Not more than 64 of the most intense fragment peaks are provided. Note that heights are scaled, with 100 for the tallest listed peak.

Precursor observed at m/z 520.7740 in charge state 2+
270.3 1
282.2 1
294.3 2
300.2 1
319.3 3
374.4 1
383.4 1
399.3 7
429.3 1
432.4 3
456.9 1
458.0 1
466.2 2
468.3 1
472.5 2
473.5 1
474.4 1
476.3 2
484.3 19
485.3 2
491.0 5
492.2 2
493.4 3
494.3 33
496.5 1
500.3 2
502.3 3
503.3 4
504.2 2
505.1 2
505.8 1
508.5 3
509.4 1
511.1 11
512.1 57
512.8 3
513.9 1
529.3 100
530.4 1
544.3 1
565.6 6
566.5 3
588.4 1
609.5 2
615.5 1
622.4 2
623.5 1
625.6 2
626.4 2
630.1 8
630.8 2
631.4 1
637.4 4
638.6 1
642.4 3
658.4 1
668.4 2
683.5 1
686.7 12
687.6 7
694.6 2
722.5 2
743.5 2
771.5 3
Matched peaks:
529.3	y5
512.1	prec-H2O 2+
494.3	b4-H2O
484.3	a4
399.3	b3
642.4	y6
319.3	y3
432.4	y4
722.5	b6
743.5	y7
609.5	b5
530.4	y5 isotope
Suggested sequence: (-17.03)-QWTLPIDGK
Assignment confidence: 99%
Share of listed intensity explained: 64%; Backbone bonds with an ion: 5 of 8; Precursor neutral mass: 1039.533 Da; Order taken from the database: Q1-W2, D7-K9

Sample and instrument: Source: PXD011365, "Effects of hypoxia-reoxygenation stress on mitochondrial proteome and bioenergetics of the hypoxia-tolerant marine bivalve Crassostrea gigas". The sample under study is from Magallana gigas. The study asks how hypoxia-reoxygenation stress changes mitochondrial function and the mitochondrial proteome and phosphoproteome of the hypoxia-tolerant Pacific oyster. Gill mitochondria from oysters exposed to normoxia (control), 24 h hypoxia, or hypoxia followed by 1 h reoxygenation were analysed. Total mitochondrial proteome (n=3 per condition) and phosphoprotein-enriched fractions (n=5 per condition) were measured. Enzymatic digestion was performed using trypsin. Method used for fragmentation: CID. Expect fragment mass errors of up to 0.5 m/z.